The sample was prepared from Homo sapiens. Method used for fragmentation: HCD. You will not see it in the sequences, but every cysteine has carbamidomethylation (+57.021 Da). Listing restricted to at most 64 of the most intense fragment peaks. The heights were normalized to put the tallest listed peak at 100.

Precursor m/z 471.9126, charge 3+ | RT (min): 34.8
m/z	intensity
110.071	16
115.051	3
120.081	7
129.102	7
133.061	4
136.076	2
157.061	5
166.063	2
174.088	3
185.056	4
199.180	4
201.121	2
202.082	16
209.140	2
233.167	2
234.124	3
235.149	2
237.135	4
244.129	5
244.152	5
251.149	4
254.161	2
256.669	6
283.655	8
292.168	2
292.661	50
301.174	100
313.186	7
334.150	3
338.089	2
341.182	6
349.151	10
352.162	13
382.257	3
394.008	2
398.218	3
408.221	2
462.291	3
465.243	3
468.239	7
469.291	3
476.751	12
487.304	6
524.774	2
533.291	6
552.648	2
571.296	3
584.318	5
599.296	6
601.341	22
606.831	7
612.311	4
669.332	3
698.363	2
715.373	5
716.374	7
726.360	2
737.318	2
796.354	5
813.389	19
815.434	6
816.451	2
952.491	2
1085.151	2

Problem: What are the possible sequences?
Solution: SNFLHVDPRKSN - 0.99

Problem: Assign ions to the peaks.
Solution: H immonium = 110.071 | y1-H2O = 115.051 | F immonium = 120.081 | y1 = 133.061 | a2 = 174.088 | b2-NH3 = 185.056 | b2 = 202.082 | HV-CO internal = 209.140 | HV internal = 237.135 | LH internal = 251.149 | PR internal = 254.161 | y5-H2O++ = 292.168 | y5-NH3++ = 292.661 | y5++ = 301.174 | b3 = 349.151 | HVD internal = 352.162 | PRK internal = 382.257 | FLH internal = 398.218 | y7++ = 408.221 | LHVD internal = 465.243 | y8-NH3++ = 468.239 | PRKS internal = 469.291 | y8++ = 476.751 | b9-H2O++ = 524.774 | y9++ = 533.291 | a5 = 571.296 | y5-NH3 = 584.318 | b5 = 599.296 | y5 = 601.341 | y10++ = 606.831 | b6 = 698.363 | y6 = 716.374 | b7 = 813.389 | y7 = 815.434 | y8 = 952.491

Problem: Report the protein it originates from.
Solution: Lamina-associated polypeptide 2, isoforms beta/gamma (TMPO, P42167), residues 443 to 454.

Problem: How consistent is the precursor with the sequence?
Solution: With a calculated m/z of 471.9126, the error comes to -0.1 ppm.

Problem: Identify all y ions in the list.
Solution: y1, y5, y6, y7, y8, y9 and y10.

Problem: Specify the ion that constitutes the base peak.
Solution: m/z 301.174 represents y5++, namely the last 5 residues (PRKSN), charge 2+.